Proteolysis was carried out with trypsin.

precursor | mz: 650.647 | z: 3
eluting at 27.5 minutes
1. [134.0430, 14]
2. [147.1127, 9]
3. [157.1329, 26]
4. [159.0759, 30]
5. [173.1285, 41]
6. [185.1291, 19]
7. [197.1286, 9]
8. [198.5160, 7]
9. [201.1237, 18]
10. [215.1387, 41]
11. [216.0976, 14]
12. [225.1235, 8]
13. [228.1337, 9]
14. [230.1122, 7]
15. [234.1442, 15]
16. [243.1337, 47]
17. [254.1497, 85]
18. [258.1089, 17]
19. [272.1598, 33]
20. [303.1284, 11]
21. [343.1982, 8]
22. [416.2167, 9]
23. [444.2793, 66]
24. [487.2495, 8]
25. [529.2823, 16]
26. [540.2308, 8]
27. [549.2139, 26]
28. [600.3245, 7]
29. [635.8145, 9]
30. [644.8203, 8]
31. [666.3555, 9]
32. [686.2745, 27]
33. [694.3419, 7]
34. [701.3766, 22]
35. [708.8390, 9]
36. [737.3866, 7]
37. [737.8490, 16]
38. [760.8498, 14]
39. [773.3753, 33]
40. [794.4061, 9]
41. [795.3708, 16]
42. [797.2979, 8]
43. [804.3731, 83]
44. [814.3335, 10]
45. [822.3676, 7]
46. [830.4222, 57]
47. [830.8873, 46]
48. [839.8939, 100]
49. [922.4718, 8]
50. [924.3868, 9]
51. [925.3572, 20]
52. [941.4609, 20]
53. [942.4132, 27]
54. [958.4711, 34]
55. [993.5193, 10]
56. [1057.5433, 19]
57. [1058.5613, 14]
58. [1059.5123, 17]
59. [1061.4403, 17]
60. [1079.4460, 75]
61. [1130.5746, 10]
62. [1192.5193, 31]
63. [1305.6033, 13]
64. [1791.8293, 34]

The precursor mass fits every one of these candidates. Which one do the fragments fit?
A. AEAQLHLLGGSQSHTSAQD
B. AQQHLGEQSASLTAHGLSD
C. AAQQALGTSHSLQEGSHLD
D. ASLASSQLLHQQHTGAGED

It is D, ASLASSQLLHQQHTGAGED. Matched b and y ions per candidate: 1 for A, 1 for B, 1 for C and 16 for D.

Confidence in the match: almost certain, 99%
Ion assignments: 134.0430 (y1); 157.1329 (int. LA-CO); 159.0759 (b2); 173.1285 (int. SL-CO); 185.1291 (int. LA); 201.1237 (int. SL); 216.0976 (int. SQ); 230.1122 (int. TGA); 254.1497 (b3-H2O); 258.1089 (int. AGE); 272.1598 (b3); 303.1284 (int. SSQ); 343.1982 (b4); 540.2308 (y10²⁺); 549.2139 (y6); 686.2745 (y7); 701.3766 (b13²⁺); 708.8390 (y13-NH3²⁺); 760.8498 (y14²⁺); 795.3708 (y15-H2O²⁺); 797.2979 (y8-NH3); 804.3731 (y15²⁺); 814.3335 (y8); 830.8873 (y16-H2O²⁺); 839.8939 (y16²⁺); 924.3868 (y9-H2O); 925.3572 (y9-NH3); 1061.4403 (y10-H2O); 1079.4460 (y10); 1192.5193 (y11); 1305.6033 (y12); 1791.8293 (y17)